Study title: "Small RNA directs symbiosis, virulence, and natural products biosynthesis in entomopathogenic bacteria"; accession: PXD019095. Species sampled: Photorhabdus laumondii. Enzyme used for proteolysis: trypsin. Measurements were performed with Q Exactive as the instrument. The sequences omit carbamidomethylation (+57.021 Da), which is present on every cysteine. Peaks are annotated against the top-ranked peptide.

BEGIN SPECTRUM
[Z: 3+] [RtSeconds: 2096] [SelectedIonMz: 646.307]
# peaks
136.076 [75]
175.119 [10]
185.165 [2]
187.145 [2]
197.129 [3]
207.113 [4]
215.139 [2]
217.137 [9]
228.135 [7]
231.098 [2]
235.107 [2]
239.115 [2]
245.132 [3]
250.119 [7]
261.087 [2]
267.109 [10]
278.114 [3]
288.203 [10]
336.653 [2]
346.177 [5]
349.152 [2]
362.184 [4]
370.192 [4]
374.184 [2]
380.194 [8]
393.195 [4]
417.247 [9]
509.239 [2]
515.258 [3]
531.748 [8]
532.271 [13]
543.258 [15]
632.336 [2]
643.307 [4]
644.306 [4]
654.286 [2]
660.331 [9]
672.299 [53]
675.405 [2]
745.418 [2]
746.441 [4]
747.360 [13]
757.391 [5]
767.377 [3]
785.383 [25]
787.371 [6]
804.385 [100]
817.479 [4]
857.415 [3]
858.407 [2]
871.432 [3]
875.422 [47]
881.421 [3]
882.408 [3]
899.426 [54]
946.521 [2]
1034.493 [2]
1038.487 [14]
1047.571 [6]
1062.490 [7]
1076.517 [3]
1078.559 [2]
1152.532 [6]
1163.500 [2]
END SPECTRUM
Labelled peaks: y1 = 175.119, y2 = 288.203, y3 = 417.247, y4 = 532.271, y5 = 660.331, y6 = 747.360, y6(2+) = 374.184, y7 = 804.385, y8 = 875.422, y9 = 1038.487, y10 = 1152.532, b2 = 267.109, b3 = 380.194, b4 = 543.258, b5 = 672.299, b5(2+) = 336.653, b6 = 785.383, b6(2+) = 393.195, b7 = 899.426, b8 = 1062.490, b8(2+) = 531.748, y5-17 = 643.307, y8-18 = 857.415, b3-18 = 362.184, b5-18 = 654.286, b6-18 = 767.377, b7-18 = 881.421, b7-17 = 882.408, a2 = 239.115, a4 = 515.258, a5 = 644.306, a6 = 757.391, a7 = 871.432, a8 = 1034.493, int. YA-28 = 207.113, int. IN = 228.135, int. YA = 235.107, int. NY-28 = 250.119, int. NY = 278.114, int. NYA = 349.152, imm Y = 136.076, y8-18+i = 858.407
Call: HELYEINYAGSQDEIR - very high, 99%
Chemical formula: C84H125N23O30
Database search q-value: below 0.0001
Species: Photorhabdus laumondii
Neutral mass: 1935.899 Da
Residues whose order the peaks leave open: H1-E2